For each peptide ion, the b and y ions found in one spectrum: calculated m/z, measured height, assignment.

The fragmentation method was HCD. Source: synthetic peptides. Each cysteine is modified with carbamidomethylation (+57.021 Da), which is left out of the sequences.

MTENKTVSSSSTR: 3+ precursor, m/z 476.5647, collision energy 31
175.119(12) y1
233.095(15) b2
276.167(4) y2
353.165(3) b6^2
363.199(11) y3
450.231(29) y4
476.757(27) y9^2
533.778(23) y10^2
537.263(37) y5
598.299(22) y11^2
604.276(4) b5
624.295(100) y6
648.823(77) y12^2
705.324(12) b6
723.363(39) y7
804.392(3) b7
824.411(47) y8
952.506(6) y9

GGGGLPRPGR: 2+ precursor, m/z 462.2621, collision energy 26
175.119(46) y1
229.093(68) b4
232.140(21) y2
291.677(51) y5^2
329.193(100) y3
342.177(75) b5
405.241(25) y8^2
582.347(71) y5
595.331(45) b7
749.405(22) b9

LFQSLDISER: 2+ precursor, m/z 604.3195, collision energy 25
175.119(5) y1
261.160(50) b2
304.162(4) y2
366.698(1) y6^2
389.218(25) b3
391.194(31) y3
410.214(1) y7^2
474.243(46) y8^2
476.250(8) b4
504.278(19) y4
547.777(22) y9^2
589.334(4) b5
619.305(51) y5
704.361(4) b6
732.389(28) y6
817.445(1) b7
819.421(100) y7
904.477(1) b8
947.479(84) y8
1094.548(7) y9

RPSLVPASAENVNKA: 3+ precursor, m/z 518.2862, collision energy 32
218.150(8) y2
254.161(1) b2
277.176(3) b5^2
325.703(7) b6^2
332.193(13) y3
337.677(1) y6^2
341.193(2) b3
361.221(2) b7^2
404.737(2) b8^2
416.712(1) y8^2
431.261(7) y4
440.256(1) b9^2
454.277(41) b4
500.757(16) y10^2
504.777(1) b10^2
545.304(11) y5
553.346(100) b5
561.799(1) b11^2
611.333(1) b12^2
674.347(10) y6
721.436(14) b7
745.384(7) y7
808.468(7) b8
832.416(17) y8
879.505(4) b9
903.453(8) y9
1000.506(8) y10
1008.547(2) b10
1122.590(2) b11

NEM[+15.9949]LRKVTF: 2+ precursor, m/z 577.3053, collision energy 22
166.086(9) y1
244.093(8) b2
267.134(41) y2
391.128(7) b3
444.242(85) b7^2
455.763(16) y7^2
494.297(6) y4
494.766(100) b8^2
520.284(14) y8^2
650.398(9) y5
788.408(14) b6
887.477(35) b7
910.518(13) y7

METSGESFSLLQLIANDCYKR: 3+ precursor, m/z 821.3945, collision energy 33
175.119(20) y1
261.090(82) b2
303.214(5) y2
313.658(1) y4^2
362.138(16) b3
428.193(1) y6^2
463.711(6) y7^2
466.277(4) y3
506.192(1) b5
520.253(4) y8^2
576.795(3) y9^2
626.308(31) y4
640.824(4) y10^2
697.366(8) y11^2
741.335(12) y5
753.909(5) y12^2
797.424(10) y13^2
855.378(34) y6
870.959(10) y14^2
914.475(17) y15^2
926.415(100) y7
978.996(6) y16^2
1007.507(15) y17^2
1039.499(72) y8
1051.023(15) y18^2
1101.547(18) y19^2
1152.583(49) y9
1166.068(4) y20^2
1280.642(45) y10
1393.726(28) y11
1506.810(7) y12
1593.842(9) y13

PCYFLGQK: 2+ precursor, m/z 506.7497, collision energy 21
147.113(16) y1
258.091(68) b2
275.171(4) y2
332.193(18) y3
421.154(16) b3
445.277(12) y4
458.223(8) y7^2
568.222(13) b4
592.345(24) y5
681.307(15) b5
738.328(4) b6
755.409(100) y6
866.387(12) b7
915.439(68) y7